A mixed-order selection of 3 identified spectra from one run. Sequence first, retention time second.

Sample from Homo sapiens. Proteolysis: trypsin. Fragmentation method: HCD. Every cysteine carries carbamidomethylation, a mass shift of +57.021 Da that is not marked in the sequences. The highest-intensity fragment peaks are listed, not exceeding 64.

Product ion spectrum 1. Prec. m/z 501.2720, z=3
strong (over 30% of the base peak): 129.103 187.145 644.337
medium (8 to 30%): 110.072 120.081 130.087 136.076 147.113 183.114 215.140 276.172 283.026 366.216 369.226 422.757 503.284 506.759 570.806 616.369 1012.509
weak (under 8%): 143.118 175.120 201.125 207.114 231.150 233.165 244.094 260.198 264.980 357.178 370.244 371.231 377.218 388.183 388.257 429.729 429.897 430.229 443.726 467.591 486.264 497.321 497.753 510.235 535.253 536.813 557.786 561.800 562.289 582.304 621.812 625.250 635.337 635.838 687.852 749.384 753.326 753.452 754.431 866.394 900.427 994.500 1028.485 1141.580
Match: TLFKGSDHLDQLK (0.99)
Explained peaks:
mz,ion
147.113,y1
260.198,y2
388.257,y3
503.284,y4
616.369,y5
377.218,y6(2+)
1012.509,y9
506.759,y9(2+)
570.806,y10(2+)
644.337,y11(2+)
429.897,y11(3+)
467.591,y12(3+)
215.140,b2
749.384,b7
443.726,b8(2+)
557.786,b10(2+)
621.812,b11(2+)
129.103,y1-18
130.087,y1-17
370.244,y3-18
371.231,y3-17
994.500,y9-18
497.753,y9-18(2+)
561.800,y10-18(2+)
562.289,y10-17(2+)
635.337,y11-18(2+)
187.145,a2
244.094,int(DQ)
276.172,int(FK)
357.178,int(LDQ)
388.183,int(KGSD)
110.072,imm H
120.081,imm F
635.838,y11-18(2+) iso1
RT (min): 30.7

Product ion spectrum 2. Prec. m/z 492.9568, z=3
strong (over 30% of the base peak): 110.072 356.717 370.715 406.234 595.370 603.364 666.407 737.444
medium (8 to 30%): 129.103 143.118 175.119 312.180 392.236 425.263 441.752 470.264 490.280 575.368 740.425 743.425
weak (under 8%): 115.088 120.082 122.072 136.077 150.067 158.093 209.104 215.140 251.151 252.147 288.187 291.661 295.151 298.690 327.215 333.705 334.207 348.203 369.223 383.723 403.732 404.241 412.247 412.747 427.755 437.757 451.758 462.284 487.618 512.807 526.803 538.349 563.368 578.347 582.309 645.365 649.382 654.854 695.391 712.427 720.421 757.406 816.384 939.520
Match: GLRYIHAAGIIHR (0.99)
Explained peaks:
mz,ion
175.119,y1
312.180,y2
425.263,y3
538.349,y4
595.370,y5
666.407,y6
333.705,y6(2+)
737.444,y7
369.223,y7(2+)
437.757,y8(2+)
327.215,b3
490.280,b4
603.364,b5
740.425,b6
370.715,b6(2+)
406.234,b7(2+)
441.752,b8(2+)
939.520,b9
470.264,b9(2+)
526.803,b10(2+)
158.093,y1-17
295.151,y2-17
578.347,y5-17
649.382,y6-17
720.421,y7-17
645.365,y11-17(2+)
143.118,a2
462.284,a4
575.368,a5
712.427,a6
209.104,int(HA)
251.151,int(IH)
110.072,imm H
136.077,imm Y
RT (min): 27.2

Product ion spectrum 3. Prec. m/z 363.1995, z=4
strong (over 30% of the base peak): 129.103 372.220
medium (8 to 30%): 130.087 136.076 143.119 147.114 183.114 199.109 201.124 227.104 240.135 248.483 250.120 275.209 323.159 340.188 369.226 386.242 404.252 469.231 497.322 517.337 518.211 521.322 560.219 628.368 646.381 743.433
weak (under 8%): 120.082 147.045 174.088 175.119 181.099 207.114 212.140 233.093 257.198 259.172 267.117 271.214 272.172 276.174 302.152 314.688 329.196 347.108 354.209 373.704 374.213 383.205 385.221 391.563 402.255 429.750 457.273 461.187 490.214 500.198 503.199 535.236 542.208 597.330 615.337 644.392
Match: NYMKGLPELEKK (0.99)
Explained peaks:
mz,ion
147.114,y1
275.209,y2
404.252,y3
517.337,y4
259.172,y4(2+)
646.381,y5
743.433,y6
372.220,y6(2+)
248.483,y6(3+)
457.273,y8(2+)
521.322,y9(2+)
391.563,y10(3+)
129.103,y1-18
130.087,y1-17
257.198,y2-18
386.242,y3-18
628.368,y5-18
314.688,y5-18(2+)
250.120,a2
199.109,int(PE-28)
227.104,int(PE)
340.188,int(LPE)
469.231,int(PELE)
597.330,int(PELEK)
136.076,imm Y
RT (min): 29.1